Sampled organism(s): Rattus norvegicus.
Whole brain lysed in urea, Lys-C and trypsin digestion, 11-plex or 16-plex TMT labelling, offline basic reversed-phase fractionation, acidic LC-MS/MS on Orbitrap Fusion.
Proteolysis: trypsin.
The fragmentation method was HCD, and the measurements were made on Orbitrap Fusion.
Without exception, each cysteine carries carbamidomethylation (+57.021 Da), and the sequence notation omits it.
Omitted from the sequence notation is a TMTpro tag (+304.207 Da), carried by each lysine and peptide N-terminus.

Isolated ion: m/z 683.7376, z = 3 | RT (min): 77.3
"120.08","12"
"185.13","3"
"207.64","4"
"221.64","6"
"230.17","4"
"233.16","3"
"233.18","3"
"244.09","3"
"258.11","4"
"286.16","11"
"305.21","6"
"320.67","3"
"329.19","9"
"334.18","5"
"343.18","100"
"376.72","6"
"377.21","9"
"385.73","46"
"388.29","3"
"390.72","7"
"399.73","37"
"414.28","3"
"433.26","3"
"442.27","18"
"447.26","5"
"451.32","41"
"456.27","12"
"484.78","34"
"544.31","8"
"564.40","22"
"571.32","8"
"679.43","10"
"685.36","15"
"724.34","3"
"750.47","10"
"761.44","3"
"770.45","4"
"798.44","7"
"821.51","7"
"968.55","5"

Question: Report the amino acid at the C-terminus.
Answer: Lysine [K].

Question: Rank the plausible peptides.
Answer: HENILGFIAADIK
P(correct): 99%

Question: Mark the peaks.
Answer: 343.18 is b3 2+ | 451.32 is y1 | 399.73 is b4 2+ | 484.78 is b6 2+ | 564.40 is y2 | 442.27 is b1 | 685.36 is b3 | 120.08 is imm F | 456.27 is b5 2+ | 286.16 is b2 2+ | 750.47 is y4 | 679.43 is y3 | 571.32 is b2 | 798.44 is b4 | 821.51 is y5 | 390.72 is b4-H2O 2+ | 221.64 is b1 2+ | 305.21 is tag ion | 334.18 is b3-H2O 2+ | 447.26 is b5-H2O 2+ | 968.55 is b6 | 770.45 is a4 | 258.11 is internal-AAD | 414.28 is a1 | 185.13 is internal-IA | 244.09 is internal-EN

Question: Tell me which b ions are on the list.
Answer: b1, b2, b3, b4, b5 and b6.

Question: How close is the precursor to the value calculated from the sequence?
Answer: The computed m/z is 683.7378; the error is therefore -0.3 ppm.